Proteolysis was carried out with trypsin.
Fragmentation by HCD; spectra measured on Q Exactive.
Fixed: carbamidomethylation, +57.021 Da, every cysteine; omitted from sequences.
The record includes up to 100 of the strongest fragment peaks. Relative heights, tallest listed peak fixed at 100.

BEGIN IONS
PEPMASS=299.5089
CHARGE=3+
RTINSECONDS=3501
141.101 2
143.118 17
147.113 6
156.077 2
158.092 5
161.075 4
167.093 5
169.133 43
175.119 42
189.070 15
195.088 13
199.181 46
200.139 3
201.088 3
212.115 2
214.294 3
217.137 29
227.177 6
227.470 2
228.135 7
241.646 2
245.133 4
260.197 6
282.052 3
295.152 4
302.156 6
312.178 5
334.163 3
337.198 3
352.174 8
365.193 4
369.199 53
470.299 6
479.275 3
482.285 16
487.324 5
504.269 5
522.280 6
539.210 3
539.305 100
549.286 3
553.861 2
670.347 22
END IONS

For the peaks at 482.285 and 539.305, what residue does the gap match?
It works out to 57.020, which fits glycine (G) (residue mass 57.021).

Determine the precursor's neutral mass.
Result 895.505 Da; calc: (m/z − 1.00728) × 3.

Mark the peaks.
158.092 y1-NH3; 161.075 internal MG-CO; 167.093 internal GH-CO; 175.119 y1; 189.070 internal MG; 195.088 internal GH; 199.181 a2; 217.137 internal IM-CO; 227.177 b2; 228.135 internal GIG; 241.646 y4++; 245.133 internal IM; 295.152 y2-NH3; 302.156 internal IMG; 312.178 y2; 352.174 y3-NH3; 365.193 internal GIGH; 369.199 y3; 482.285 y4; 522.280 y5-NH3; 539.305 y5; 670.347 y6

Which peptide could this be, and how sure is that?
{"LIMGIGHR": "99%"}